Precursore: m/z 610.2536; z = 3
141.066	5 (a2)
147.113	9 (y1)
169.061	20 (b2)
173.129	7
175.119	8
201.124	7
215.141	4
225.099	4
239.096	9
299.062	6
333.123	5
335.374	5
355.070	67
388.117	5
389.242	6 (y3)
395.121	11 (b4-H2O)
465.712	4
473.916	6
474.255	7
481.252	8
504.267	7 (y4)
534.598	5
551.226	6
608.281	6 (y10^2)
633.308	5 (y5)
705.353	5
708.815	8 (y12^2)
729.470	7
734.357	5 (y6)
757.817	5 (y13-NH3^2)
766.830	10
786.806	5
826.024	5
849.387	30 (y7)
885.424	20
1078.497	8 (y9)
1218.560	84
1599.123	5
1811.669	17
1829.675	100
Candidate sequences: {"(pyro)-QGEDNSHTQDTEDLEK": "99%"}
Modified residues: cyclisation to pyroglutamate on the N-terminus; Formula: C72H109N21O35; Theoretical neutral mass: 1827.7395 Da; Intensity explained: 23%; Cleavages seen: 10 of 15; Protein match: Protein LYRIC (Mtdh, Q80WJ7); Location: 449-464; Stretches of unproven order: Q1-G2, E3-D4, N5-S6, T8-Q9, L14-E15

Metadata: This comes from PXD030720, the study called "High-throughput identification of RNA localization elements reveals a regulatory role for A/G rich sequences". The sample originates from Mus musculus. Recorded for this sample: material: RNA pull-down eluate from differentiated neuronal cell lysate; extract: desthiobiotinylated RNA affinity purification. enzyme=trypsin. The instrument used was Q Exactive HF. Fragment m/z values are singly charged equivalents where a charge could be assigned, and as recorded otherwise.